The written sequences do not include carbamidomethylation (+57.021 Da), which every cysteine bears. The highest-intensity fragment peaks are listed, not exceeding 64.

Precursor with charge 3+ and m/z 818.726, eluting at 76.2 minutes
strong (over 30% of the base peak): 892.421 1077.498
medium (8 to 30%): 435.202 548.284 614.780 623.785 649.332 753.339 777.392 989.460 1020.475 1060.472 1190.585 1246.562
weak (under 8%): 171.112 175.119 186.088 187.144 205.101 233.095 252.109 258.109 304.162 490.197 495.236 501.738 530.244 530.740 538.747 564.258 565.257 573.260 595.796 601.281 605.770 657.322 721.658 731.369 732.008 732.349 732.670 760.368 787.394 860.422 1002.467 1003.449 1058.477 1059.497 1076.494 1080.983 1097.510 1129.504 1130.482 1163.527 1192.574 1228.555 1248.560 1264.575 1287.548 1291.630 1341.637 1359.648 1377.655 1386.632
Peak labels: {"175.119": "y1 +R", "304.162": "y2 +E", "435.202": "y3 +M", "548.284": "y4 +L", "649.332": "y5 +T", "777.392": "y6 +Q", "892.421": "y7 +D", "1020.475": "y8 +Q", "1077.498": "y9 +G", "1190.585": "y10 +I", "595.796": "y10++", "1291.630": "y11 +T", "233.095": "b2 +MT", "490.197": "b4 +QE", "731.369": "b6 +KL", "860.422": "b7 +E", "989.460": "b8 +E", "495.236": "b8++", "1076.494": "b9 +S", "538.747": "b9++", "1163.527": "b10 +S", "1264.575": "b11 +T", "1377.655": "b12 +I", "760.368": "y6-NH3", "1002.467": "y8-H2O", "1003.449": "y8-NH3", "501.738": "y8-H2O++", "1059.497": "y9-H2O", "1060.472": "y9-NH3", "530.740": "y9-NH3++", "1058.477": "b9-H2O", "573.260": "b10-H2O++", "1246.562": "b11-H2O", "623.785": "b11-H2O++", "1359.648": "b12-H2O", "205.101": "a2", "171.112": "internal IG", "186.088": "internal GQ", "258.109": "internal QE"}
Possible identities:
1. MTQEKLEESSTIGQDQTLMER: firm
Modifications: none | Elemental formula: C99H168N28O40S2 | Calculated mass: 2453.1414 Da | Cleavages seen: 17 of 20 | Protein: SRSF protein kinase 1 (SRPK1, Q96SB4) | Residues: 325-345 | Taxon: Homo sapiens | Observed mass: 2453.156 Da | Residues whose order the peaks leave open: M1-T2, Q3-E4, K5-L6

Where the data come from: The sample comes from Homo sapiens. Sample conditions: strain: HEK293T; material: cells. The proteins underwent trypsin digestion. Fragmentation was done with HCD.